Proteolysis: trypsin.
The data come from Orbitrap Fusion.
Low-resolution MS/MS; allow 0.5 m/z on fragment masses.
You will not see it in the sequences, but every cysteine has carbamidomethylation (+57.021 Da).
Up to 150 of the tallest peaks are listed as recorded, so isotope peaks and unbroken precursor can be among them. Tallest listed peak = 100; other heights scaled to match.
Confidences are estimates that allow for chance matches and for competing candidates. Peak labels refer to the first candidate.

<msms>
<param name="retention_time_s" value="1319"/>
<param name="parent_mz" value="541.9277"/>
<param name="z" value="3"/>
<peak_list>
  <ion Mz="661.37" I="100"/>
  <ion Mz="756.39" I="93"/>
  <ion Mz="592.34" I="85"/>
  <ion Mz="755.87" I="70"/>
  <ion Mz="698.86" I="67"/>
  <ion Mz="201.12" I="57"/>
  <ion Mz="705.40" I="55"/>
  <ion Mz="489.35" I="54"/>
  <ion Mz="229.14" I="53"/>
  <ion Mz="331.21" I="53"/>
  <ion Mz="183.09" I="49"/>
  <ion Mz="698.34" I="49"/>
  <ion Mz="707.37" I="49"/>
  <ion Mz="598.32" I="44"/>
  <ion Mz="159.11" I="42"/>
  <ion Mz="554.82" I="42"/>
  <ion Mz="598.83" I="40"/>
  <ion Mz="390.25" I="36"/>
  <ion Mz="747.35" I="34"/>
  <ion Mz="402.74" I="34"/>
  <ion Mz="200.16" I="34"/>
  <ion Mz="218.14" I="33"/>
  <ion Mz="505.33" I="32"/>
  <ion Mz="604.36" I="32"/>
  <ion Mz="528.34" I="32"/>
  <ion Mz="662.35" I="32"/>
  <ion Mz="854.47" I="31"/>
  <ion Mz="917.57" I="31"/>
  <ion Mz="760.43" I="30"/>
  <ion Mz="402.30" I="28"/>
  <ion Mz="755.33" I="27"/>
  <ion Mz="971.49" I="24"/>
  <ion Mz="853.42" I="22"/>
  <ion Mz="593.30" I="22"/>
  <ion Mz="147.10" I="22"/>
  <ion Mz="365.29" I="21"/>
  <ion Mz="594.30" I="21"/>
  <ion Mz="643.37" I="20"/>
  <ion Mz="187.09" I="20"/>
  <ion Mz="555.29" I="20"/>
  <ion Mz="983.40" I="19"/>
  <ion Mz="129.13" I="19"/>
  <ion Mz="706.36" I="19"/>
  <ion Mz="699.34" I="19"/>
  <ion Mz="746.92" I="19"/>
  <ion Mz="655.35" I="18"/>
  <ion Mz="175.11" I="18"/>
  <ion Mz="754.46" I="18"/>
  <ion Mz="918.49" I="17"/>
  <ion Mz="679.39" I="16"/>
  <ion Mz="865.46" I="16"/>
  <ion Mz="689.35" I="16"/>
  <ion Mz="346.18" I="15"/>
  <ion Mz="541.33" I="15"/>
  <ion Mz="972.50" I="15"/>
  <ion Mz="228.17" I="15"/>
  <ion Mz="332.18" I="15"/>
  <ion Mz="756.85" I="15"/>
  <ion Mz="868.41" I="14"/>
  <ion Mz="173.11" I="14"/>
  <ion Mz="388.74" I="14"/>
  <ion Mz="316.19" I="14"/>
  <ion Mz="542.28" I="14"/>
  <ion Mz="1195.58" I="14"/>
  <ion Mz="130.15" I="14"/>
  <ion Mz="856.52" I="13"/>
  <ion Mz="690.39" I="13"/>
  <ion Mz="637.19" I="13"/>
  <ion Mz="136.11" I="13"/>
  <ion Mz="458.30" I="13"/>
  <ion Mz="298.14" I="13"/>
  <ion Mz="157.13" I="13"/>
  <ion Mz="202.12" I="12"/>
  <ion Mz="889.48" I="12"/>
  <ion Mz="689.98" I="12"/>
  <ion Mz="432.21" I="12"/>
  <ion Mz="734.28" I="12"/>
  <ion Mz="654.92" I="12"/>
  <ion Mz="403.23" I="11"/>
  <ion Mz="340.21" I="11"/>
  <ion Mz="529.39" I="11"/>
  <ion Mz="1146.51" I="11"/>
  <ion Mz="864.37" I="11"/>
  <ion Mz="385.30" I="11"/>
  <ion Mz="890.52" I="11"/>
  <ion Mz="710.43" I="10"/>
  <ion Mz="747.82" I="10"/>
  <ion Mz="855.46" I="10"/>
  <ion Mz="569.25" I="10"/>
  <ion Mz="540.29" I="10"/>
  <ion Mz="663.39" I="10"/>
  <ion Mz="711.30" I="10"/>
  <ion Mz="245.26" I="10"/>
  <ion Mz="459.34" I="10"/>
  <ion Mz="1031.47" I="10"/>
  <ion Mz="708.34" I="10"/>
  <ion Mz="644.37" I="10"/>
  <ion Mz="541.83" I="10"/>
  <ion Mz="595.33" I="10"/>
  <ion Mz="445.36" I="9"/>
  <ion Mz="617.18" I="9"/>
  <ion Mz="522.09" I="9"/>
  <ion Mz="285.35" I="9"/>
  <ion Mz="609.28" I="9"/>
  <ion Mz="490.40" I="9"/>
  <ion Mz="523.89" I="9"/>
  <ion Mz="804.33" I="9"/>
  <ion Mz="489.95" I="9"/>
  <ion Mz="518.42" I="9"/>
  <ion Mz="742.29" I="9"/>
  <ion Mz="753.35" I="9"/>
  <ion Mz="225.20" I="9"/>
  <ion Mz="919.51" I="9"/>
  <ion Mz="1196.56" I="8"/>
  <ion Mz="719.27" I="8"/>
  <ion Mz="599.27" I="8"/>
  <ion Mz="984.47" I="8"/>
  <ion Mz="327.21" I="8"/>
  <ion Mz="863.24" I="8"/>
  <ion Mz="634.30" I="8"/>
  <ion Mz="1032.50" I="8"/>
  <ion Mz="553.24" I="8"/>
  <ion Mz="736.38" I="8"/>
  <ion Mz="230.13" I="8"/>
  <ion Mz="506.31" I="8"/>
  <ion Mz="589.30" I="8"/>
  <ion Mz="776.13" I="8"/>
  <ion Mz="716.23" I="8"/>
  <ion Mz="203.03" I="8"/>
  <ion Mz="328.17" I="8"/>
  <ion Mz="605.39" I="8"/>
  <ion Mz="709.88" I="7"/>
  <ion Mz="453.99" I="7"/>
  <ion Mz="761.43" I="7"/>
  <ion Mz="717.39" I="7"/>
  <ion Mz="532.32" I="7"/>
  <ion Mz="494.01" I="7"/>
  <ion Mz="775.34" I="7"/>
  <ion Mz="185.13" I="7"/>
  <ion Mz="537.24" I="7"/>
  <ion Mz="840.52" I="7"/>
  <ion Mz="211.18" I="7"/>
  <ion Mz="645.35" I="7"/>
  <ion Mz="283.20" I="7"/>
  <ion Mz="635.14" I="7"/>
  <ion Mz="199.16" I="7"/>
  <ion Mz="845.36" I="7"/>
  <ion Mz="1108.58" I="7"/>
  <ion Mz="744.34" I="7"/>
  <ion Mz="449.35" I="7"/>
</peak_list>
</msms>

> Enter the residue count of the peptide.
Length: 14 residues.

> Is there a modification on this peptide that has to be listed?
No modification to report.

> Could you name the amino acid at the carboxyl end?
Lysine (K)

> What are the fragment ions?
129.13 is y1-H2O, 136.11 is imm. Y, 147.10 is y1, 183.09 is y3^2, 200.16 is y2-H2O, 201.12 is a2, 211.18 is b2-H2O, 218.14 is y2, 229.14 is b2, 298.14 is b3-H2O, 316.19 is b3, 327.21 is b6^2, 365.29 is y3, 528.34 is y4, 529.39 is y4 iso1, 554.82 is y9^2, 589.30 is y10-H2O^2, 598.32 is y10^2, 643.37 is y5, 644.37 is y5 iso1, 654.92 is y11^2, 698.34 is y12^2, 742.29 is y6, 755.87 is y13^2, 856.52 is y7, 971.49 is y8, 972.50 is y8 iso1, 1108.58 is y9, 1195.58 is y10, 1196.56 is y10 iso1

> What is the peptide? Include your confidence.
LDSLSHDNVDYFAK
Probability: 0.99

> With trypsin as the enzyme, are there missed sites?
The peptide contains none.

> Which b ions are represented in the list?
b2, b3 and b6.

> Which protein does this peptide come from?
Pyridoxal-5'-phosphate-dependent protein beta subunit (Nmar_0670, A9A477), residues 21 to 34.